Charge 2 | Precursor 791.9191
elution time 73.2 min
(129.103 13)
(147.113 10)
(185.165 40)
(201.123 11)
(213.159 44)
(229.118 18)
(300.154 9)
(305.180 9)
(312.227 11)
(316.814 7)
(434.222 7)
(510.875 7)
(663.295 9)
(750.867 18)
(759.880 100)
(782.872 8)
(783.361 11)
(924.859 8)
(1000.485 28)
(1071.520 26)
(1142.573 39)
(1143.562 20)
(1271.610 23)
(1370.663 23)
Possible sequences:
- IVVEAAN(-17.03)GPTTLEGTK (0.65)
Peak assignments:
129.103 → y1-H2O
147.113 → y1
185.165 → a2
201.123 → internal-VE-CO
213.159 → b2
229.118 → internal-VE
300.154 → internal-VEA
305.180 → y3
312.227 → b3
434.222 → y4
1000.485 → y10
1071.520 → y11
1142.573 → y12
1271.610 → y13
1370.663 → y14

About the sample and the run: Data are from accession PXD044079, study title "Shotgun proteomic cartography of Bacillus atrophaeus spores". organism=Bacillus atrophaeus ATCC 9372. Sample conditions: strain: ATCC 9372; material: spores; extract: SDS-PAGE single band, trypsin digest. Digestion of the proteins employed trypsin. Acquired on Q Exactive HF.